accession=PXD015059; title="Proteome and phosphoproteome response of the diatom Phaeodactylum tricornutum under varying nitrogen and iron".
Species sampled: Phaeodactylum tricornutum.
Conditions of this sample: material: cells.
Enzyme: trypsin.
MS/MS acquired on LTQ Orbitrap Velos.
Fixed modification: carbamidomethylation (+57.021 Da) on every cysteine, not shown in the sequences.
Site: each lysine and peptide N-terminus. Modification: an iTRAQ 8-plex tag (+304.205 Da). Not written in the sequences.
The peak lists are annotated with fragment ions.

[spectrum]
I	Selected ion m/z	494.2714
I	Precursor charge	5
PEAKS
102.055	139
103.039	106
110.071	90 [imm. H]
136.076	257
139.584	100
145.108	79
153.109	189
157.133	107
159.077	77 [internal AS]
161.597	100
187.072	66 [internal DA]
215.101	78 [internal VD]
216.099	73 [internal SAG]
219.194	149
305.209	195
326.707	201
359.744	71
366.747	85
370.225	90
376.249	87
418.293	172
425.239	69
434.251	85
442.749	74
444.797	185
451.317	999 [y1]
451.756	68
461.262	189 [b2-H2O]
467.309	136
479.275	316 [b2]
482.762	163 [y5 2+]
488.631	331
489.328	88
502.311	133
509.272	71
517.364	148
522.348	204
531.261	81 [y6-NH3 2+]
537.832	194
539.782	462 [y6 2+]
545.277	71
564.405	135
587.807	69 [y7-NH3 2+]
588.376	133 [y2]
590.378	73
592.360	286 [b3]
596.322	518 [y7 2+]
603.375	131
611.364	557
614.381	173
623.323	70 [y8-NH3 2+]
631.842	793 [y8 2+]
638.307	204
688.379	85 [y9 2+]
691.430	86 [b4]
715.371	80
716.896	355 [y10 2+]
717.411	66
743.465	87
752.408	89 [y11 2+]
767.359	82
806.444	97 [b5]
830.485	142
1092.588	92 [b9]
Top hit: SSIVDASAGIALNDNFHK, secure
Mods: only the fixed ones | Calculated monoisotopic mass: 2466.3328 Da | Backbone bonds with an ion: 13 of 17 | Measured neutral mass: 2466.321 Da | Order taken from the database: S1-S2, A6-S7, D14-F16